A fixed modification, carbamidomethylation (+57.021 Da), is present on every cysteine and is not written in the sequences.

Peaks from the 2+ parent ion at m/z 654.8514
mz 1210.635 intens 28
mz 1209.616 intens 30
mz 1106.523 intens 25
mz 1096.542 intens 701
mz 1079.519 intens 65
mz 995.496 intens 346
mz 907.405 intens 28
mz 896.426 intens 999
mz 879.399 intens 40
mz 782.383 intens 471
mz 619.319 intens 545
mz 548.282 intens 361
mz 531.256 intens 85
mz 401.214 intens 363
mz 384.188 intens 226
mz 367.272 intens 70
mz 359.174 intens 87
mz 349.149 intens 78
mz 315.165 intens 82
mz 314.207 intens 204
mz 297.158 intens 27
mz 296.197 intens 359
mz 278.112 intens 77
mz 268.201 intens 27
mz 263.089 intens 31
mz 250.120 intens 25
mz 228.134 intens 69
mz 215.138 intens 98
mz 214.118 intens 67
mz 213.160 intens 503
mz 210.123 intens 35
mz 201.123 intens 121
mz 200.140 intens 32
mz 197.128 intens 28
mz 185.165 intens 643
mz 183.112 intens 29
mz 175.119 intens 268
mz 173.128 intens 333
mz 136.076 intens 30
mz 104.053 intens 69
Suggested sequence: VLTVNYAFPER
Estimated confidence: very high, 99%
Formula: C61H93N15O17
Precursor error: +0.7 ppm
Backbone bonds with an ion: 9 of 10
Measured neutral mass: 1307.688 Da
What each peak is:
136.076  imm. Y
173.128  int. TV-CO
175.119  y1
183.112  int. TV-H2O
185.165  a2
197.128  int. LT-H2O
201.123  int. TV
213.160  b2
214.118  int. VN
215.138  int. LT
250.120  int. NY-CO
278.112  int. NY
296.197  b3-H2O
297.158  int. TVN-H2O
314.207  b3
315.165  int. TVN
349.149  int. NYA
384.188  y3-NH3
401.214  y3
531.256  y4-NH3
548.282  y4
619.319  y5
782.383  y6
879.399  y7-NH3
896.426  y7
995.496  y8
1079.519  y9-NH3
1096.542  y9
1209.616  y10

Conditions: Digestion: trypsin. Measured on Q Exactive.